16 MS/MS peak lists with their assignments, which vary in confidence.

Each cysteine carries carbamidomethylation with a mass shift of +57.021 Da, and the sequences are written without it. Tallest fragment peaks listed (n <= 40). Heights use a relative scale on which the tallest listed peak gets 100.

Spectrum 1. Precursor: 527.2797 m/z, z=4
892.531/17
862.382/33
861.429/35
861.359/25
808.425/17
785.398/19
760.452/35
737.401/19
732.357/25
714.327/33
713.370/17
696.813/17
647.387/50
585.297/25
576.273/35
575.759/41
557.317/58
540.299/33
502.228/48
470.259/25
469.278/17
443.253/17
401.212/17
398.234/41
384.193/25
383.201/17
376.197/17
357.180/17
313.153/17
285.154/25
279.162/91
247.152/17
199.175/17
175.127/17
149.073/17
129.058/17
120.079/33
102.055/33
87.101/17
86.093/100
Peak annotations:
557.317,y4
279.162,y4^2+
502.228,y8^2+
575.759,y9^2+ +F
102.055,immonium E
120.079,immonium F
First choice: FVLQLLELFDSEDPRER (0.90)

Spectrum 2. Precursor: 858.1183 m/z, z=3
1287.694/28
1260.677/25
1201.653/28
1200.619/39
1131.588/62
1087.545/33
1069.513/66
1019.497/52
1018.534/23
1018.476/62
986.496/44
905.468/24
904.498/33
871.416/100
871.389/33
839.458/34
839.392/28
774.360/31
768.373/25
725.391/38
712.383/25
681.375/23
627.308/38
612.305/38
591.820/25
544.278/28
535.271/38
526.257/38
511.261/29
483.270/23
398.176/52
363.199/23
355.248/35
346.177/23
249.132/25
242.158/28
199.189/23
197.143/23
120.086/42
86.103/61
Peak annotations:
526.257,y4
627.308,y5 +T
774.360,y6 +F
871.416,y7 +P
1018.476,y8 +F
1131.588,y9 +I
612.305,b6
725.391,b7 +L
986.496,b9 +NF
1087.545,b10 +T
1200.619,b11 +I
1069.513,b10-18
346.177,internal-PFT
First choice: TPGDQILNFTILQIFPFTYESK (0.98)

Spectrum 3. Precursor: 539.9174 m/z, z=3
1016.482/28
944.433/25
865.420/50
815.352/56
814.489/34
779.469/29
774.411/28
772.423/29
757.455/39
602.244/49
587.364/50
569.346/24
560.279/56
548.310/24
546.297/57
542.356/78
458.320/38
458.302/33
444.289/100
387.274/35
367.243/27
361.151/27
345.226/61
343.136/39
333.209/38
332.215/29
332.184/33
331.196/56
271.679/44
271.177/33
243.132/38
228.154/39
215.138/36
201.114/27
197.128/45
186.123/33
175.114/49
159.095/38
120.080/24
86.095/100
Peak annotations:
345.226,y3 +VAR
444.289,y4 +V
271.177,y5^2+ +P
361.151,b3 +SSW
343.136,b3-18
86.095,immonium L/I
First choice: SSWLEEDDDPVVAR (0.90)

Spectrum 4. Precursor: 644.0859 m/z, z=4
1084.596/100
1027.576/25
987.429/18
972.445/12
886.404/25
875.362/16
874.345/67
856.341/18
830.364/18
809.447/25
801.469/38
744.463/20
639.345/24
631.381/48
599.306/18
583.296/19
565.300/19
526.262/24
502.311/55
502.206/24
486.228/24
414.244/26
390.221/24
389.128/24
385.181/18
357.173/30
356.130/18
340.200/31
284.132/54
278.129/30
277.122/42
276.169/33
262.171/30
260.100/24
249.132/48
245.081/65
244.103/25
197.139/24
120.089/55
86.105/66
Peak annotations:
744.463,y6
801.469,y7 +G
1027.576,y9 +PE
1084.596,y10 +G
389.128,b4
502.206,b5 +L
874.345,b8 +QDE
987.429,b9 +L
856.341,b8-18
First choice: SGDELQDELFELLGPEGLELIEK (0.90)

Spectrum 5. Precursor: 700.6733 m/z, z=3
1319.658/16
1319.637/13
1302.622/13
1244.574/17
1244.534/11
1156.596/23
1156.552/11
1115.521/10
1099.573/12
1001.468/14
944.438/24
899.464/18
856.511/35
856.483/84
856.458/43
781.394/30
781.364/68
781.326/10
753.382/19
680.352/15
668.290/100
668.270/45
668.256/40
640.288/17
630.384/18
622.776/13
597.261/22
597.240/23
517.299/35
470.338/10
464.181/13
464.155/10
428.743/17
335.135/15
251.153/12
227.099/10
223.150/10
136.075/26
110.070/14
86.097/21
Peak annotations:
517.299,y5
630.384,y6 +I
856.483,y8 +PE
428.743,y8^2+
1099.573,y10 +NE
1156.596,y11 +G
1319.637,y12 +Y
251.153,b2 +HI
597.240,b5 +DCA
668.290,b6 +A
781.364,b7 +I
944.438,b8 +Y
1001.468,b9 +G
1115.521,b10 +N
1244.534,b11 +E
622.776,b11^2+
1302.622,y12-17
640.288,a6
335.135,internal-YGN
464.181,internal-YGNE
86.097,immonium L/I
110.070,immonium H
136.075,immonium Y
First choice: HIDCAAIYGNEPEIGEALK (0.99)

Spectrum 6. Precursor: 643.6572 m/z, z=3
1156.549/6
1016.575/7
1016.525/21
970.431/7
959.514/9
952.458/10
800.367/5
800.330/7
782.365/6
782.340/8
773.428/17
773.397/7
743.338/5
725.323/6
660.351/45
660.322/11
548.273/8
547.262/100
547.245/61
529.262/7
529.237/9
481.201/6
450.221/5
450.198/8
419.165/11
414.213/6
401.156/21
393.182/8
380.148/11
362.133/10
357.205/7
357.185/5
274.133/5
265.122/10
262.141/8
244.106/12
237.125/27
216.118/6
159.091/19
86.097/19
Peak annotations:
262.141,y2 +DK
393.182,y3 +M
450.198,y4 +G
547.262,y5 +P
274.133,y5^2+
660.351,y6 +I
773.428,y7 +L
959.514,y8 +W
1016.525,y9 +G
265.122,b2 +TY
380.148,b3 +D
481.201,b4 +T
743.338,b6 +YV
800.367,b7 +G
1156.549,b10 +IGW
529.237,y5-18
362.133,b3-18
725.323,b6-18
782.340,b7-18
952.458,b9-18
237.125,a2
401.156,internal-PGMD
86.097,immonium L/I
159.091,immonium W
First choice: TYDTYVGIGWLIPGMDK (0.99)

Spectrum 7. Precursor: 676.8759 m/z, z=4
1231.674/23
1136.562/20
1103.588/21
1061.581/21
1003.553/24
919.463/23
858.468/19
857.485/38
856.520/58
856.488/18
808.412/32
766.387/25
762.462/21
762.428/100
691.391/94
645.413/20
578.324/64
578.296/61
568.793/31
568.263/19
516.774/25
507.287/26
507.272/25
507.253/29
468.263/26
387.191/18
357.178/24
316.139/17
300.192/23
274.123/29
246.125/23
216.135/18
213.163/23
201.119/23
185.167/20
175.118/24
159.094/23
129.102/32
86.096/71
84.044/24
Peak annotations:
175.118,y1 +R
507.272,y4 +NFA
578.296,y5 +A
691.391,y6 +I
762.428,y7 +A
1003.553,y10 +GAL
213.163,b2 +VL
300.192,b3 +S
858.468,y8-17
468.263,b4-18
185.167,a2
84.044,immonium Q-17
86.096,immonium L/I
159.094,immonium W
First choice: VLSWIPSNNHQLQLAGALAIANFAR (0.90)

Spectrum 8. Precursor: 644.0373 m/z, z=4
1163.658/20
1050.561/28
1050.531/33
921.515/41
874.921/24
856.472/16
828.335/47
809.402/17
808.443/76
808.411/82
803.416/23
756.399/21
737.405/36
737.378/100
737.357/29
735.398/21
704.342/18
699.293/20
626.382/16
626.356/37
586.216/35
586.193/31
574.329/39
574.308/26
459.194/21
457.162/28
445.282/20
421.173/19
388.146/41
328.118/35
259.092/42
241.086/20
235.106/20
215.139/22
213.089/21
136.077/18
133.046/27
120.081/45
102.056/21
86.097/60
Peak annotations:
445.282,y4
574.329,y5 +E
737.378,y6 +Y
808.411,y7 +A
921.515,y8 +L
1050.561,y9 +E
1163.658,y10 +I
874.921,y15^2+
259.092,b2 +EE
241.086,b2-18
388.146,b3-18
459.194,b4-18
102.056,a1
213.089,internal-PD
328.118,internal-PDD
421.173,internal-YEQ
457.162,internal-PDDE
699.293,internal-PDDEEI
86.097,immonium L/I
120.081,immonium F
133.046,immonium C(cam)
136.077,immonium Y
First choice: EEFASTCPDDEEIELAYEQVAK (0.90)

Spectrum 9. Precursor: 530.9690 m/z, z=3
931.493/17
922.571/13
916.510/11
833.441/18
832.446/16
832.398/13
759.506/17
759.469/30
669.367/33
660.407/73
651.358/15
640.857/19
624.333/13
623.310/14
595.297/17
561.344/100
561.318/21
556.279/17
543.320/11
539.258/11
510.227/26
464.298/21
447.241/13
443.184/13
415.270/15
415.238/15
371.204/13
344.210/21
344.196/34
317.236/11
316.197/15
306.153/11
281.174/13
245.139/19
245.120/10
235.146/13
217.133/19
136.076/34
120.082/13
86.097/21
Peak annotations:
561.344,y5
281.174,y5^2+
660.407,y6 +V
759.469,y7 +V
443.184,b4
556.279,b5 +L
669.367,b6 +L
931.493,b8 +YV
651.358,b6-18
344.196,internal-VPF
415.238,internal-PFVA
86.097,immonium L/I
120.082,immonium F
136.076,immonium Y
First choice: GQQELLYVVPFVAK (0.90)

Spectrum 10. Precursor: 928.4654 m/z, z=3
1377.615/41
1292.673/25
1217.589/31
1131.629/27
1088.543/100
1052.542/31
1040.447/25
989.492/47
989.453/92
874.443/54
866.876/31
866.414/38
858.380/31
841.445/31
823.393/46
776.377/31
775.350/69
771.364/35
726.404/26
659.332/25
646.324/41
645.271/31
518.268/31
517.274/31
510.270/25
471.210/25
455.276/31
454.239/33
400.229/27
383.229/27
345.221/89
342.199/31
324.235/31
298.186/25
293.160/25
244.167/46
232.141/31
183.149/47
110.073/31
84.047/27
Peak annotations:
232.141,y2 +GR
345.221,y3 +L
517.274,y5 +GD
646.324,y6 +E
775.350,y7 +E
874.443,y8 +V
989.453,y9 +D
1088.543,y10 +V
1377.615,y12 +CE
866.414,y16^2+
1052.542,b10
823.393,b8-17
First choice: ASEDPLLNLVSPLGCEVDVEEGDLGR (0.90)

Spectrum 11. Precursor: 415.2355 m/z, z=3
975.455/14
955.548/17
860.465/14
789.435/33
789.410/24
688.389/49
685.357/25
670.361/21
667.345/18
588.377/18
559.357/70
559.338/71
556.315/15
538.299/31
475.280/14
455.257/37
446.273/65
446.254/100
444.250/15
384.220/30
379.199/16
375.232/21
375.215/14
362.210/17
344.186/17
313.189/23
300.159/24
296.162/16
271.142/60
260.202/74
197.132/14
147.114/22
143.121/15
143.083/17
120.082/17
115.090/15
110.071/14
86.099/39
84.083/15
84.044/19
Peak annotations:
147.114,y1 +K
260.202,y2 +I
446.254,y4 +AD
559.338,y5 +I
688.389,y6 +E
789.435,y7 +T
860.465,y8 +A
143.083,b2 +AA
271.142,b3 +Q
384.220,b4 +L
455.257,b5 +A
556.315,b6 +T
685.357,b7 +E
955.548,y9-18
538.299,b6-18
667.345,b7-18
313.189,internal-AQL
84.044,immonium E-18
86.099,immonium L/I
First choice: AAQLATEIADIK (0.99)

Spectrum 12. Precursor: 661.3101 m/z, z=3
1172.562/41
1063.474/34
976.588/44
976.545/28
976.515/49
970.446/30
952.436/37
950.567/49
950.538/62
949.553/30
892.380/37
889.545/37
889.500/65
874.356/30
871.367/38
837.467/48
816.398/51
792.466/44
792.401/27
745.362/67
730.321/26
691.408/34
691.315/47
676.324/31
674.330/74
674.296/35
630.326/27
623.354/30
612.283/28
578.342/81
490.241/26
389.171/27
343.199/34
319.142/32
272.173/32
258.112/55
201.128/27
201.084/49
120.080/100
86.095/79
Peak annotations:
745.362,y6
816.398,y7 +A
86.095,immonium L/I
120.080,immonium F
First choice: GEQTSSGTLSAFASYFNSK (0.60)

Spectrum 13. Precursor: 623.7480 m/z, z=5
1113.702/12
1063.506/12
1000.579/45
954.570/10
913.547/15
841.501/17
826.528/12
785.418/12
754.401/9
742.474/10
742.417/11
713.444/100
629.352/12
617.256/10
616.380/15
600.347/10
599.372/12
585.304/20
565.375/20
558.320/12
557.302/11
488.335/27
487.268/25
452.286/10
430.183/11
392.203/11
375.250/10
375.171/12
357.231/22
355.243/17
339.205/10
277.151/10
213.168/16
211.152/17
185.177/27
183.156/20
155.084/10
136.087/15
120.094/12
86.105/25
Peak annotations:
616.380,y5
713.444,y6 +P
826.528,y7 +L
913.547,y8 +S
1000.579,y9 +S
452.286,b5
565.375,b6 +L
954.570,b9 +FEL
357.231,y3-18
339.205,internal-LPQ
375.171,internal-PGYG
585.304,internal-PGYGPI
First choice: LVAAPLFELYDNAPGYGPIISSLPQLLSR (0.90)

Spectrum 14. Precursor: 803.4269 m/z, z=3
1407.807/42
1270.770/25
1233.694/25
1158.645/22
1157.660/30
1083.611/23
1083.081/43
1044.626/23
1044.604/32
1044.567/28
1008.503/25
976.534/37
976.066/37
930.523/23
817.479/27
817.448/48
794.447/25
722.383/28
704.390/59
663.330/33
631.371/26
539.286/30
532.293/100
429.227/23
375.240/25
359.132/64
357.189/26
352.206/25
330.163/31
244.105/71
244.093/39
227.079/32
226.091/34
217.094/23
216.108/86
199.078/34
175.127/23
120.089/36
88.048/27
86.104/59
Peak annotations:
704.390,y6
817.479,y7 +L
1044.604,y9 +NI
1157.660,y10 +L
1270.770,y11 +L
1407.807,y12 +H
1083.081,y19^2+
244.093,b2 +NE
First choice: NEDVNTNLTHLLNILSELVEK (0.90)

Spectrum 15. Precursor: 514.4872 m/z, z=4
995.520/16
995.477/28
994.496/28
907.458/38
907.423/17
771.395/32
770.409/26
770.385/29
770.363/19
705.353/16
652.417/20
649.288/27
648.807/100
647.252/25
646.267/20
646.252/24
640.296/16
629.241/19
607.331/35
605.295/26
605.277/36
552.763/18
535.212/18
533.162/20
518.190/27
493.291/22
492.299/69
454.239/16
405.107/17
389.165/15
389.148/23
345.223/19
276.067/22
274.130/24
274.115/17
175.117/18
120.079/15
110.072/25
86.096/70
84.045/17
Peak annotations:
175.117,y1 +R
345.223,y3 +GL
492.299,y4 +F
607.331,y5 +D
770.385,y6 +Y
907.458,y7 +H
605.277,y10^2+ +SQS
648.807,y11^2+ +S
705.353,y12^2+ +L
389.148,b3 +LCD
518.190,b4 +E
646.252,b5 +Q
552.763,y9-18^2+
640.296,y11-17^2+
276.067,internal-CD
405.107,internal-CDE
84.045,immonium E-18
86.096,immonium L/I
110.072,immonium H
120.079,immonium F
First choice: LCDEQLSSQSHYDFGLR (0.99)

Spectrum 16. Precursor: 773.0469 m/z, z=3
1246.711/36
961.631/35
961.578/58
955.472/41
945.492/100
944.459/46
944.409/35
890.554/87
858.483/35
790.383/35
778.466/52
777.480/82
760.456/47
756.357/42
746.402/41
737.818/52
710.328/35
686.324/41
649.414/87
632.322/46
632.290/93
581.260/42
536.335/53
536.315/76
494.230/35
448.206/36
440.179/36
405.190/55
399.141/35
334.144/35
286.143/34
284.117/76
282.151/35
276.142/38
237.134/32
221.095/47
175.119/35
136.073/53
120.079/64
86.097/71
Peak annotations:
175.119,y1 +R
632.290,y5
858.483,y7 +LL
945.492,y8 +S
221.095,b2 +YG
86.097,immonium L/I
120.079,immonium F
136.073,immonium Y
First choice: YGPEFADAYSSLASLLAEQER (0.90)

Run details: The sample comes from Homo sapiens. The proteins were cleaved with trypsin. The instrument was TripleTOF 5600.